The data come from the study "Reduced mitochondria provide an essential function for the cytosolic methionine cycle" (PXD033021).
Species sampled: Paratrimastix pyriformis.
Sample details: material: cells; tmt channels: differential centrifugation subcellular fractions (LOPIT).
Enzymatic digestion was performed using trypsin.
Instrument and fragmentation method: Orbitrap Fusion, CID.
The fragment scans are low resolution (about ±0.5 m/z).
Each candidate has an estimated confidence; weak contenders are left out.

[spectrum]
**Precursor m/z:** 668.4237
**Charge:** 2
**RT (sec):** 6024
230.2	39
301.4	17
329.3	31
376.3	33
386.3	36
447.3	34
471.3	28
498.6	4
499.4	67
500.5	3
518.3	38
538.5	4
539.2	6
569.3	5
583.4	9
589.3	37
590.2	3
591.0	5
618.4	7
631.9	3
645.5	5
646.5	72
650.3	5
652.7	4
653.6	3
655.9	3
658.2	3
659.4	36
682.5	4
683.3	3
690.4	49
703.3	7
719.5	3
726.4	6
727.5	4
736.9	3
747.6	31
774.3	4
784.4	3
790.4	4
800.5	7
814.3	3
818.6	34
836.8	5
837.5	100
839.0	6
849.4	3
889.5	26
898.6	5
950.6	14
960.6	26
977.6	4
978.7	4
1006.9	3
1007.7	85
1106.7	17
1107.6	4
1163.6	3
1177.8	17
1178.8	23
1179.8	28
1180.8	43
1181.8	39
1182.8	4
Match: [+229.1629]-VGIFTAAAK[+229.1629]
Confidence in the match: almost certain, 99%
Chemical formula: C57[13C]8H108N12[15N]2O15
Calculated monoisotopic mass: 1334.8328 Da
Error: +0.1 ppm
Bonds covered: 8 of 8
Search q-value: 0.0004
Organism: Paratrimastix pyriformis
Residues whose order the peaks leave open: none
Identified fragments: 301.4 a1 | 329.3 b1 | 376.3 y1 | 386.3 b2 | 447.3 y2 | 471.3 a3 | 499.4 b3 | 500.5 b3 isotope | 518.3 y3 | 589.3 y4 | 590.2 y4 isotope | 646.5 b4 | 659.4 p-H2O(2+) | 690.4 y5 | 719.5 a5 | 747.6 b5 | 800.5 b6-H2O | 818.6 b6 | 837.5 y6 | 889.5 b7 | 950.6 y7 | 960.6 b8 | 1007.7 y8